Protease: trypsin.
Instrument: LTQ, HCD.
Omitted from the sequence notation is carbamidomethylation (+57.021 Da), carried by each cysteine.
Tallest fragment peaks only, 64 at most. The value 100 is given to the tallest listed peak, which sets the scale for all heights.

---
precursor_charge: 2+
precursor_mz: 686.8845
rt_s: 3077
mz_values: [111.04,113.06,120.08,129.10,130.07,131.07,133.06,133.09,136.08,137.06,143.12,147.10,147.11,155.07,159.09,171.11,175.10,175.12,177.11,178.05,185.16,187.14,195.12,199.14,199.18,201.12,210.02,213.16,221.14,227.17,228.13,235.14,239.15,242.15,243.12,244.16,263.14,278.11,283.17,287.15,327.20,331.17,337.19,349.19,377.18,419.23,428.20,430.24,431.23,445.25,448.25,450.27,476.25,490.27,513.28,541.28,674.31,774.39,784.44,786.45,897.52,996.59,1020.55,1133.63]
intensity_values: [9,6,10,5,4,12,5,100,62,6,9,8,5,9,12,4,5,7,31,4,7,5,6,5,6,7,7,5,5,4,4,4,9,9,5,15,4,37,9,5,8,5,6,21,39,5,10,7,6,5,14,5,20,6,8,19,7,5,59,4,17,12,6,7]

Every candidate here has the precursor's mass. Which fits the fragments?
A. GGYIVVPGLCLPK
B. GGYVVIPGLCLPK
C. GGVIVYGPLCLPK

B. Tally of matched b and y ions: 5 for A, 8 for B and 4 for C.

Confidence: high
Peak annotations: 147.11 -> y(1) | 244.16 -> y(2) | 784.44 -> y(7) | 897.52 -> y(8) | 996.59 -> y(9) | 278.11 -> b(3) | 377.18 -> b(4) | 476.25 -> b(5) | 129.10 -> y(1)-18 | 349.19 -> a(4) | 448.25 -> a(5) | 419.23 -> internal-GYVV | 428.20 -> internal-PGLC | 541.28 -> internal-PGLCL | 136.08 -> Imm-Y